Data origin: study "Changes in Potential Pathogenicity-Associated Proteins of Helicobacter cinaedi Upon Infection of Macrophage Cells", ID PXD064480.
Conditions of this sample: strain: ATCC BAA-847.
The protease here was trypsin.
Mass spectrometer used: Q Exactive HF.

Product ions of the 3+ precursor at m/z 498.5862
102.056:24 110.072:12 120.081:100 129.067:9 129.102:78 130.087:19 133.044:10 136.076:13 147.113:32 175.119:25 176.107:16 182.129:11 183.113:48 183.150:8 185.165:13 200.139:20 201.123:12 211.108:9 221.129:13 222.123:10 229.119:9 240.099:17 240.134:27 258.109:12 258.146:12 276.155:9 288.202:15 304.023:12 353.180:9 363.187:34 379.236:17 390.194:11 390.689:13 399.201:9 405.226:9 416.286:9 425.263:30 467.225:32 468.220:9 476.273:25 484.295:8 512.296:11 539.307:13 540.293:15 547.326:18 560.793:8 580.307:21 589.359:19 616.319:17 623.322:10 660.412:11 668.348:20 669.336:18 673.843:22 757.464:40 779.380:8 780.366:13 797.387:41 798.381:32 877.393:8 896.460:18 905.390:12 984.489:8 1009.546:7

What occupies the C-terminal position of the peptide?
K = lysine.

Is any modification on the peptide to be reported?
Yes, carbamidomethylation on C6.

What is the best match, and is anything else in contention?
FTRPNC(cam)ELLSEK - secure

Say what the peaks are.
y1	147.113
y2	276.155
y3	363.187
y4	476.273
y5	589.359
y10^2+	623.322
y11^2+	673.843
b3	405.226
b5	616.319
b7	905.390
y1-H2O	129.102
y1-NH3	130.087
y2-H2O	258.146
a2	221.129
imm(E)	102.056
imm(F)	120.081
imm(C(cam))	133.044

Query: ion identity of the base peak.
The ion imm(F) accounts for m/z 120.081: the immonium ion of phenylalanine.

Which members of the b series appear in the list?
b3, b5 and b7.